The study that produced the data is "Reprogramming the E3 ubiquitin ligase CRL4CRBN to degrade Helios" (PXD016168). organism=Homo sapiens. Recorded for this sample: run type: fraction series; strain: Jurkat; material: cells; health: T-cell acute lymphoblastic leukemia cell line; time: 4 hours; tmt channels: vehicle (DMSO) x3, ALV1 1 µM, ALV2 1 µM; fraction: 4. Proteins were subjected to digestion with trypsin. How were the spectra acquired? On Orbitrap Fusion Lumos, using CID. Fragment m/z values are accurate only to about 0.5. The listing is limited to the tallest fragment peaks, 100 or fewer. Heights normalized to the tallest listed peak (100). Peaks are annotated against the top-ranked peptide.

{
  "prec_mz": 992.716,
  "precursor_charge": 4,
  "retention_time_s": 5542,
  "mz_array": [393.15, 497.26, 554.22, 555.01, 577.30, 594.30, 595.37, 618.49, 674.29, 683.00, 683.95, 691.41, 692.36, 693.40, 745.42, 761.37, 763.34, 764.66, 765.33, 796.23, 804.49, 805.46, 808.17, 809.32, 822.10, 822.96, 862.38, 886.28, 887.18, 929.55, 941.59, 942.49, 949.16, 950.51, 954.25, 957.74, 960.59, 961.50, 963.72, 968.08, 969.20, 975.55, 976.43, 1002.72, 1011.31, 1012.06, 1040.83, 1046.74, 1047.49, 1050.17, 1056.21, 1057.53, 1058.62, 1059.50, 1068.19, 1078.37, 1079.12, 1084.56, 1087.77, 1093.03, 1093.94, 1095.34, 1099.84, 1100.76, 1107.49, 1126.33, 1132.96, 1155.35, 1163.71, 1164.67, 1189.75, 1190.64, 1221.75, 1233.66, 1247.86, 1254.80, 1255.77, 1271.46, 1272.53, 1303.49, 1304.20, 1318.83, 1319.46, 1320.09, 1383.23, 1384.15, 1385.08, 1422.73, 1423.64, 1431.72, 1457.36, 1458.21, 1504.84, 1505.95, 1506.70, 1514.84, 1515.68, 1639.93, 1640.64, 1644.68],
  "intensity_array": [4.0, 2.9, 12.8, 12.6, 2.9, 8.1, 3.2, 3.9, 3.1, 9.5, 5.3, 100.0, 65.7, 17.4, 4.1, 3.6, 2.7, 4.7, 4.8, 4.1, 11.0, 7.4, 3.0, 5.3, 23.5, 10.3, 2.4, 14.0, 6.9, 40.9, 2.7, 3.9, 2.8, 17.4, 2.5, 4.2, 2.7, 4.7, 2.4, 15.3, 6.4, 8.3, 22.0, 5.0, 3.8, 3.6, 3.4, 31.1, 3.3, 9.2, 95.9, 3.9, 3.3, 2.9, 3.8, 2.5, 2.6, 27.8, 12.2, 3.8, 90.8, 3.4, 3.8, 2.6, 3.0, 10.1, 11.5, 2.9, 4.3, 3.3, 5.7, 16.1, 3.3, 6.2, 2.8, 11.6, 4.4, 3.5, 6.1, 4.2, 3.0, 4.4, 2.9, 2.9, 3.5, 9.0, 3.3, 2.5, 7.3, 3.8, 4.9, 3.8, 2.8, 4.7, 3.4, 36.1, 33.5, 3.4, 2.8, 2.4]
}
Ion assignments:
* 497.26 = y4
* 594.30 = y5
* 691.41 = y6
* 804.49 = y7
* 941.59 = y8
* 1163.71 = y19++
* 745.42 = b3
* 1107.49 = b6
* 554.22 = b6++
* 683.00 = b8++
* 822.10 = b10++
* 886.28 = b11++
* 1189.75 = b16++
* 1318.83 = b18++
* 1383.23 = b19++
* 1190.64 = b26+++
* 975.55 = b5-NH3
* 595.37 = y5 isotope
* 805.46 = y7 isotope
Best hit: (+229.16)-K(+229.16)GTC(+57.02)SDQEYDQYSLEDEEEFDHLPPPQPR 0.99
Modified residues: a TMT 6/10/11-plex tag on the N-terminus, a TMT 6/10/11-plex tag on K1 and carbamidomethylation on C4 | Molecular formula: C166[13C]8H257N41[15N]2O61S | Share of listed intensity explained: 23% | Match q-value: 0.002 | Protein: SLAIN motif-containing protein 1 (SLAIN1, Q8ND83) | Position in protein: 310-338 | Taxon: Homo sapiens | Measured neutral mass: 3966.835 Da | Order not shown by the fragments: K1-T3, C4-D6, Q7-E8, Y9-D10, Y12-D16, F20-D21, Q27-R29